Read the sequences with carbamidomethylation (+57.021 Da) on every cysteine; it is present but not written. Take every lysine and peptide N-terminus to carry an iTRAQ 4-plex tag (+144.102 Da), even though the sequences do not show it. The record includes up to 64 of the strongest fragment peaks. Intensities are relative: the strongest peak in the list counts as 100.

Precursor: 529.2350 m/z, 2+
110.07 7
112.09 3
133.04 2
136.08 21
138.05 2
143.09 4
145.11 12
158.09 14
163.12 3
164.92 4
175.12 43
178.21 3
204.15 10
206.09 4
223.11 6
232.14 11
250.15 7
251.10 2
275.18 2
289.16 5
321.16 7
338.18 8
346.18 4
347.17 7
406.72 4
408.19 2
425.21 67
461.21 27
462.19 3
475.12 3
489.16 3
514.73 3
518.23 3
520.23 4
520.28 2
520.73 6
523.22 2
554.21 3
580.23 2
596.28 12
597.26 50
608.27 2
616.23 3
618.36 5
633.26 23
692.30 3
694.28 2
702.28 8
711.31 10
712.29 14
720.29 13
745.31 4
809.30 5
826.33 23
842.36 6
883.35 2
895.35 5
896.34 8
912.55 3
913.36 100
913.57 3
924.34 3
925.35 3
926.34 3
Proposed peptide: SNDGN(+0.98)SYR, high
Theoretical neutral mass: 1056.4594 Da
Mass error: -3.7 ppm
Matched intensity: 62%
Bond coverage: 7 of 7
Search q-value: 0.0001
From protein: NADH dehydrogenase [ubiquinone] 1 alpha subcomplex subunit 10, mitochondrial (Ndufa10, Q99LC3)
Annotated peaks: immonium R-17 = 112.09, immonium Y = 136.08, tag ion = 145.11, y1-17 = 158.09, y1 = 175.12, a1 = 204.15, SY-28 internal = 223.11, b1 = 232.14, SY internal = 251.10, y2-17 = 321.16, y2 = 338.18, b2 = 346.18, y3-17 = 408.19, y3 = 425.21, b3 = 461.21, b4 = 518.23, p-18^2+ = 520.23, y4-17 = 523.22, y5-17 = 580.23, y5 = 597.26, b5-17 = 616.23, b5 = 633.26, a6 = 692.30, y6-18 = 694.28, b6-18 = 702.28, y6 = 712.29, b6 = 720.29, y7-17 = 809.30, y7 = 826.33, b7 = 883.35

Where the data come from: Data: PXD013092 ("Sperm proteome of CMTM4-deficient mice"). The sample originates from Mus musculus. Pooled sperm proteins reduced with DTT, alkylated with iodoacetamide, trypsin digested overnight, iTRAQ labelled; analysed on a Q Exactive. Sample conditions: material: sperm; itraq mix: Cmtm4 knockout and wild type. Digest: trypsin. The peptides were measured on Q Exactive.